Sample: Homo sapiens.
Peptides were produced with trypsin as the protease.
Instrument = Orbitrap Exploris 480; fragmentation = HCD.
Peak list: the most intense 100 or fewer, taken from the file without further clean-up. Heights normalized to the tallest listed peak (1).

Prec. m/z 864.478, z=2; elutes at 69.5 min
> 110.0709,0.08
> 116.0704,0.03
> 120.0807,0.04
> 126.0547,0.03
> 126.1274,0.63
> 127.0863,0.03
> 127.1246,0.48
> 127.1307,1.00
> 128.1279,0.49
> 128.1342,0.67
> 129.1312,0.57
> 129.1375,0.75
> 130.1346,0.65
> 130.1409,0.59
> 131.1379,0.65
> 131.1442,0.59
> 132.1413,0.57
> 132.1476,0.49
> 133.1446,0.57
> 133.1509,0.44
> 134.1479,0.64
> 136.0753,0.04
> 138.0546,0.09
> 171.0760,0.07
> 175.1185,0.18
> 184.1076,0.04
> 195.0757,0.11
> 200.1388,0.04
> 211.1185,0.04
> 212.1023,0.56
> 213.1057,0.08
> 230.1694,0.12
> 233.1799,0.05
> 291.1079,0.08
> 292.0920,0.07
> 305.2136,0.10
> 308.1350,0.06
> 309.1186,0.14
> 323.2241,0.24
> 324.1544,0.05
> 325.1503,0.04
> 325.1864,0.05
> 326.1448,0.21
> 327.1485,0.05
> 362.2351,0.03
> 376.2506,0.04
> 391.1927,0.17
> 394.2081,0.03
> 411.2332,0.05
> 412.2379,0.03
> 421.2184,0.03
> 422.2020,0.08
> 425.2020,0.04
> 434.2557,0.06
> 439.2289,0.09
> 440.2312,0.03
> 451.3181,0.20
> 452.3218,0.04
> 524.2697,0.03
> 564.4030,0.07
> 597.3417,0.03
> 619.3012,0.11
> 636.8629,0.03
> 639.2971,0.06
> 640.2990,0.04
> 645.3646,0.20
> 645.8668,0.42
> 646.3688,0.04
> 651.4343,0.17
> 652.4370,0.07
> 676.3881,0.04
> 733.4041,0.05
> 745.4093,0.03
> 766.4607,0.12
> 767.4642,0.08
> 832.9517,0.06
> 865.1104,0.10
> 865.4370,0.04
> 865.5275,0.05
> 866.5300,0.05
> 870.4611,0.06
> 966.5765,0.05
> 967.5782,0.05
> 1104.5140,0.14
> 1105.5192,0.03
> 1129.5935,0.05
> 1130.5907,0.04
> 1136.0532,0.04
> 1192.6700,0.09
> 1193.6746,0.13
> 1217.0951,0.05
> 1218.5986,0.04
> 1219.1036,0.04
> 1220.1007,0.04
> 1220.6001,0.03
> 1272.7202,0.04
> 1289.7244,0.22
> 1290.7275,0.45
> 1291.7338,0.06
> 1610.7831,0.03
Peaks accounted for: 126.1274 [reporter ion], 127.1246 [reporter ion], 127.1307 [reporter ion], 128.1279 [reporter ion], 128.1342 [reporter ion], 129.1312 [reporter ion], 129.1375 [reporter ion], 130.1346 [reporter ion], 130.1409 [reporter ion], 131.1379 [reporter ion], 131.1442 [reporter ion], 132.1413 [reporter ion], 132.1476 [reporter ion], 133.1446 [reporter ion], 133.1509 [reporter ion], 134.1479 [reporter ion], 184.1076 [a2], 195.0757 [b2-NH3], 212.1023 [b2], 213.1057 [b2 isotope], 305.2136 [tag ion], 308.1350 [b3-H2O], 309.1186 [b3-NH3], 324.1544 [internal PPE], 325.1864 [internal PNL], 326.1448 [b3], 327.1485 [b3 isotope], 411.2332 [a4], 412.2379 [a4 isotope], 421.2184 [b4-H2O], 422.2020 [b4-NH3], 425.2020 [internal PPET], 439.2289 [b4], 440.2312 [b4 isotope], 451.3181 [y1], 452.3218 [y1 isotope], 524.2697 [internal PPETV], 564.4030 [y2], 639.2971 [internal PPETVD], 640.2990 [internal PPETVD isotope], 645.3646 [y9(2+)], 651.4343 [y3], 652.4370 [y3 isotope], 766.4607 [y4], 767.4642 [y4 isotope], 966.5765 [y6], 967.5782 [y6 isotope], 1192.6700 [y8], 1193.6746 [y8 isotope], 1289.7244 [y9]
Candidate: NPNLPPETVDSLK[TMTpro]
ID confidence: 0.99
Next best: none found
Modifications: a TMTpro tag on K13 | Explained intensity: 78% | Cleavages seen: 9 of 12 | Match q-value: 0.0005 | From protein: Apolipoprotein D (APOD, P05090) | Species: Homo sapiens | Neutral mass: 1726.941 Da